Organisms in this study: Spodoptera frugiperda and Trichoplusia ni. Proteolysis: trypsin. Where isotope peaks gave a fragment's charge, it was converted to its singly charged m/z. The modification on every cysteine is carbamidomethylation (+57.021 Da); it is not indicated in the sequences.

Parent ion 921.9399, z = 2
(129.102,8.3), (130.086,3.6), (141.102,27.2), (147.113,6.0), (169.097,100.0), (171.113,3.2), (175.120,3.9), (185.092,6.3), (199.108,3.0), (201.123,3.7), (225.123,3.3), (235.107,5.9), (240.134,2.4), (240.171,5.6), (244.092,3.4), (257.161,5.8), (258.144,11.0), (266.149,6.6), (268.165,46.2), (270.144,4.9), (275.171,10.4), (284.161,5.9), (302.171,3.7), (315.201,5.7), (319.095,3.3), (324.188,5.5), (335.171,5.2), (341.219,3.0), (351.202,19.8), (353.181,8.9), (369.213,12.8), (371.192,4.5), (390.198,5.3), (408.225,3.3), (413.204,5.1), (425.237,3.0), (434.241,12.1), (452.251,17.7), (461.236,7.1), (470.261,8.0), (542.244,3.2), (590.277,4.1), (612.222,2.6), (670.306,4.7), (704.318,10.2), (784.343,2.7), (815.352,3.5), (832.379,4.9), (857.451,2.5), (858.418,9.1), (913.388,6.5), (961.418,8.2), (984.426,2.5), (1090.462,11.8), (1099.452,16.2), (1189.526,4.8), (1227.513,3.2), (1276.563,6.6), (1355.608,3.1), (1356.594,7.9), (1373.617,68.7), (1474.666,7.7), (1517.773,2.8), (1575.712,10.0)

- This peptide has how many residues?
  It has 17 residues.

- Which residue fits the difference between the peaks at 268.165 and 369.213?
  Taking the difference yields 101.048, in agreement with threonine (T), residue mass 101.048.

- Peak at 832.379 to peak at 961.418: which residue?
  Gap: 129.039 | Match: glutamate (E) | Residue mass: 129.043

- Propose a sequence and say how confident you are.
  PAVTTPSVEEQNEADQK [firm]

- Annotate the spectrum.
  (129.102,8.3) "y1-H2O", (130.086,3.6) "y1-NH3", (141.102,27.2) "a2", (147.113,6.0) "y1", (169.097,100.0) "b2", (171.113,3.2) "int(AV)", (175.120,3.9) "?", (185.092,6.3) "int(PS)", (199.108,3.0) "int(TP)", (201.123,3.7) "int(VT)", (225.123,3.3) "?", (235.107,5.9) "?", (240.134,2.4) "?", (240.171,5.6) "a3", (244.092,3.4) "int(NE)", (257.161,5.8) "y2-H2O", (258.144,11.0) "y2-NH3", (266.149,6.6) "int(PSV-H2O)", (268.165,46.2) "b3", (270.144,4.9) "?", (275.171,10.4) "y2", (284.161,5.9) "int(PSV)", (302.171,3.7) "int(VTT)", (315.201,5.7) "?", (319.095,3.3) "?", (324.188,5.5) "?", (335.171,5.2) "?", (341.219,3.0) "a4", (351.202,19.8) "b4-H2O", (353.181,8.9) "?", (369.213,12.8) "b4", (371.192,4.5) "?", (390.198,5.3) "y3", (408.225,3.3) "?", (413.204,5.1) "int(PSVE)", (425.237,3.0) "?", (434.241,12.1) "?", (452.251,17.7) "b5-H2O", (461.236,7.1) "y4", (470.261,8.0) "b5", (542.244,3.2) "int(PSVEE)", (590.277,4.1) "y5", (612.222,2.6) "?", (670.306,4.7) "int(PSVEEQ)", (704.318,10.2) "y6", (784.343,2.7) "?", (815.352,3.5) "y7-NH3", (832.379,4.9) "y7", (857.451,2.5) "?", (858.418,9.1) "?", (913.388,6.5) "?", (961.418,8.2) "y8", (984.426,2.5) "?", (1090.462,11.8) "y9", (1099.452,16.2) "?", (1189.526,4.8) "y10", (1227.513,3.2) "?", (1276.563,6.6) "y11", (1355.608,3.1) "y12-H2O", (1356.594,7.9) "y12-NH3", (1373.617,68.7) "y12", (1474.666,7.7) "y13", (1517.773,2.8) "?", (1575.712,10.0) "y14"

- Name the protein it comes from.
  G protein pathway suppressor 2 (LOC118282266, A0A9R0F1F7, Spodoptera frugiperda), residues 2 to 18 (other genes whose proteins hold it: 1).

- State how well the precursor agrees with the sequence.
  The error is +0.5 ppm relative to the theoretical m/z of 921.9394.

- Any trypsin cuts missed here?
  No site was missed.